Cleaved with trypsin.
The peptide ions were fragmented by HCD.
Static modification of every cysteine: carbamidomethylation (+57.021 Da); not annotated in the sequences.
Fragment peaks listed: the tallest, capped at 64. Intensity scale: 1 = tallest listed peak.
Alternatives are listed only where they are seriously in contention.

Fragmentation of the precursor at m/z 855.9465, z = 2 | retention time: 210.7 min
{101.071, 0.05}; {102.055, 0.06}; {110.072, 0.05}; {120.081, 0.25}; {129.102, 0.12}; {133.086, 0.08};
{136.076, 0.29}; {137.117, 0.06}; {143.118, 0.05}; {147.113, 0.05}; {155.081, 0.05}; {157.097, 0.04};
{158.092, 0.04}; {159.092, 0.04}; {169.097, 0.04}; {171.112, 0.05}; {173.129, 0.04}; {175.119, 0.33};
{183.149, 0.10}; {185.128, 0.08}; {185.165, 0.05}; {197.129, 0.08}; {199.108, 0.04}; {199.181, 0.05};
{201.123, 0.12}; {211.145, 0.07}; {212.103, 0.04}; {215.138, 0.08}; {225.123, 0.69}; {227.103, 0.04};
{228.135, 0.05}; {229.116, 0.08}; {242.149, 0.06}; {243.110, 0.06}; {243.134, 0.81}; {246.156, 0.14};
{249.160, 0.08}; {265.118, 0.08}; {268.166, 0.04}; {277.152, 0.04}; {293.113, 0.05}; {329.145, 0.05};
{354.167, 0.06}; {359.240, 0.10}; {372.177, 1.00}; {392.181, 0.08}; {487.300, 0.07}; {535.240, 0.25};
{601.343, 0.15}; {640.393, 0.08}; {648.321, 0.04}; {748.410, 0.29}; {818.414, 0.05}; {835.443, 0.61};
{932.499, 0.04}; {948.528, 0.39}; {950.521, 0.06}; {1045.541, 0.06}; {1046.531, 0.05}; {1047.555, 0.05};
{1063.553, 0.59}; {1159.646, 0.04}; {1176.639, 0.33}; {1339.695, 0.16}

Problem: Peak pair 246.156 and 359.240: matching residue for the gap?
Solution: The separation is 113.084, consistent with leucine or isoleucine (L/I) at residue mass 113.084.

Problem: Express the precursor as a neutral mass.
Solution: Mass (neutral) 1709.878 Da, computed as (m/z − 1.00728) × 2.

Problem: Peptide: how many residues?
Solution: It contains 14 residues.

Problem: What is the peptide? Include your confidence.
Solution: {"(ac)-SLEYLDLSFNQIAR": 0.99}

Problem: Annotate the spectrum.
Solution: 101.071 = imm(Q) | 102.055 = a1 | 120.081 = imm(F) | 136.076 = imm(Y) | 158.092 = y1-NH3 | 173.129 = internal-LS-CO | 175.119 = y1 | 185.128 = internal-IA | 201.123 = internal-LS | 215.138 = a2 | 225.123 = b2-H2O | 242.149 = internal-QI | 243.110 = internal-NQ | 243.134 = b2 | 246.156 = y2 | 249.160 = internal-YL-CO | 265.118 = internal-EY-CO | 277.152 = internal-YL | 293.113 = internal-EY | 354.167 = b3-H2O | 359.240 = y3 | 372.177 = b3 | 392.181 = internal-YLD | 487.300 = y4 | 535.240 = b4 | 601.343 = y5 | 648.321 = b5 | 748.410 = y6 | 818.414 = y7-NH3 | 835.443 = y7 | 948.528 = y8 | 1045.541 = y9-H2O | 1046.531 = y9-NH3 | 1063.553 = y9 | 1176.639 = y10 | 1339.695 = y11